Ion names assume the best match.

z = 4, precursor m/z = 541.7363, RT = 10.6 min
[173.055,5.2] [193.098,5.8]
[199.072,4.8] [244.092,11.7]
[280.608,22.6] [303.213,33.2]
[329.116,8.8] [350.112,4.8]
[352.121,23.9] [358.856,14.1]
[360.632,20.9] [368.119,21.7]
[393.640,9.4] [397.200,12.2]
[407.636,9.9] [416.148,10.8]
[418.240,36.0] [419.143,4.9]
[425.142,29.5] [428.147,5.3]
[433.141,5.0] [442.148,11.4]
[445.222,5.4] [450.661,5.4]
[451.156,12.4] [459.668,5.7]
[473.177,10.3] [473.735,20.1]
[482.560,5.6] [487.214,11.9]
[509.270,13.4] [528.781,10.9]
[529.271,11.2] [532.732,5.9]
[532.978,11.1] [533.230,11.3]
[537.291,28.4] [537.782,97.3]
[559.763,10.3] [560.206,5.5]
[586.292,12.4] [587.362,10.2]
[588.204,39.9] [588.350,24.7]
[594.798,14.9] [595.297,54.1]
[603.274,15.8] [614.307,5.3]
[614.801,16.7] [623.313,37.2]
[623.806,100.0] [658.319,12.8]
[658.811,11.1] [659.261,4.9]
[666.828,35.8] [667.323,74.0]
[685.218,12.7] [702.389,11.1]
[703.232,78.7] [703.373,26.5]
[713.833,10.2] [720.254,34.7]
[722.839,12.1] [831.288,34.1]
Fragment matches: y2 +RK = 303.213; y3 +N(+0.98) = 418.240; y5 +GI = 588.350; y6 +D = 703.373; y9++ +GEK = 509.270; y10++ +G = 537.782; y10+++ = 358.856; y11++ +D = 595.297; y11+++ = 397.200; y12++ +G = 623.806; y13++ +S = 667.323; y13+++ = 445.222; b3 +DDH = 368.119; b4 +G = 425.142; b5 +Y = 588.204; b6 +D = 703.232; b6++ = 352.121; b7 +Q = 831.288; b7++ = 416.148; b8++ +S = 459.668; y10-H2O++ = 528.781; y10-NH3++ = 529.271; y11-H2O++ = 586.292; y12-H2O++ = 614.801; y13-H2O++ = 658.319; y13-NH3++ = 658.811; y14-NH3++ = 722.839; b3-H2O = 350.112; b6-H2O = 685.218; b7-NH3++ = 407.636; b8-H2O++ = 450.661; b8-NH3++ = 451.156; internal GD = 173.055; internal DQ = 244.092; internal DHGY = 473.177
Peptide call: DDHGYDQSGDGGEKDGIN(+0.98)RK
Confidence: firm
Chemical formula: C86H130N28O38 | Theoretical neutral mass: 2162.9101 Da | Precursor mass error: +2.8 ppm | Intensity explained: 70% | Bond coverage: 13 of 19 | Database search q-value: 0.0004 | From protein: TonB-dependent receptor (Pden_1368, A1B1S5) | Position in protein: 196-215 | Protein's organism: Paracoccus denitrificans | Observed mass: 2162.916 Da | Residues the ladder does not order: D1-H3, G12-K14, G16-I17, R19-K20

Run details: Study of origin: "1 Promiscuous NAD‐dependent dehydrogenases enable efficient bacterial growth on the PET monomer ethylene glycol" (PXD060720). Sampled organism(s): Paracoccus denitrificans SD1. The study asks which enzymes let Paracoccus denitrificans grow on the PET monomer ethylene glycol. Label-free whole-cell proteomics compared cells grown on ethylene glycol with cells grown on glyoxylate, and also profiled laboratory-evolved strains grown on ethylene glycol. Conditions of this sample: material: cells. The protease used was trypsin. The peptide ions were fragmented by HCD; the mass spectrometer was Orbitrap Exploris 480.